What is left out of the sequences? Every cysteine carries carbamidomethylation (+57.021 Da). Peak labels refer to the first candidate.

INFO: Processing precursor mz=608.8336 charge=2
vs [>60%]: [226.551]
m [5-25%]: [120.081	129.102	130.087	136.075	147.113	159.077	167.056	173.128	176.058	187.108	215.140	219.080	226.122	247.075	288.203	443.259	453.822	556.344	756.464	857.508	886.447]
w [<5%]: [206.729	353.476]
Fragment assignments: 129.102 = y1-H2O, 130.087 = y1-NH3, 147.113 = y1, 219.080 = a2, 247.075 = b2, 443.259 = y4, 556.344 = y5, 756.464 = y7, 857.508 = y8
Top candidate: DMITSILPQAK
Probability: 99%
Elemental formula: C53H93N13O17S
Precursor mass error: -0.5 ppm
Intensity explained: 37%
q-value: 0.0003
Measured neutral mass: 1215.653 Da

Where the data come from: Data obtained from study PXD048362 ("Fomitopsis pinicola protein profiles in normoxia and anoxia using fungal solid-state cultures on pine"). Sample from Fomitopsis pinicola. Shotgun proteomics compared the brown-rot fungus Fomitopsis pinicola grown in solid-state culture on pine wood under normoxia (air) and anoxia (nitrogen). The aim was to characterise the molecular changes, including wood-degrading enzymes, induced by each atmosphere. The sample was digested using trypsin. The instrument used was Orbitrap Exploris 480.